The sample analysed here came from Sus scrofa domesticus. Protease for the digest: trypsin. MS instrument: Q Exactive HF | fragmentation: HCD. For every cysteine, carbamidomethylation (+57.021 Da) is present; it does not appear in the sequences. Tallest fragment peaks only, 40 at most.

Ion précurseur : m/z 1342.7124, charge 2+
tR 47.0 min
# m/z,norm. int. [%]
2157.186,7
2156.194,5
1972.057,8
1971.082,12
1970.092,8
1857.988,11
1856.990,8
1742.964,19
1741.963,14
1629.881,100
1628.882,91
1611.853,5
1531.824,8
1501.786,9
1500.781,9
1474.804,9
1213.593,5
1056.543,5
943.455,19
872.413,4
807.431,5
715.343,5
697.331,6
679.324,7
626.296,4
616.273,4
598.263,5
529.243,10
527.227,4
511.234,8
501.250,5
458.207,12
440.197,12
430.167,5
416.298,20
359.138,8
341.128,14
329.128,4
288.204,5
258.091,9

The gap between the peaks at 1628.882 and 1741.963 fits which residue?
Gap: 113.081 | Match: leucine or isoleucine (L/I) | Residue mass: 113.084

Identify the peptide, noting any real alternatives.
APCTVSVLDIPGPPINFVFEDIRK - near certain

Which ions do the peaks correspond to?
{"258.091": "PC internal", "329.128": "b3", "341.128": "PCT-H2O internal", "359.138": "PCT internal", "416.298": "y3", "458.207": "PCTV internal", "501.250": "a5", "511.234": "b5-H2O", "529.243": "b5", "598.263": "b6-H2O", "616.273": "b6", "697.331": "b7-H2O", "715.343": "b7", "807.431": "y6", "943.455": "b9", "1056.543": "b10", "1474.804": "y12", "1531.824": "y13", "1611.853": "y14-NH3", "1628.882": "y14", "1629.881": "y14 M+1", "1741.963": "y15", "1742.964": "y15 M+1", "1856.990": "y16", "1857.988": "y16 M+1", "1970.092": "y17", "1971.082": "y17 M+1", "2156.194": "y19", "2157.186": "y19 M+1"}

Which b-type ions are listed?
b3, b5, b6, b7, b9 and b10.

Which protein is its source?
Titin (A0A480SN35), residues 9567 to 9590; the same sequence is also encoded elsewhere (other genes: 18).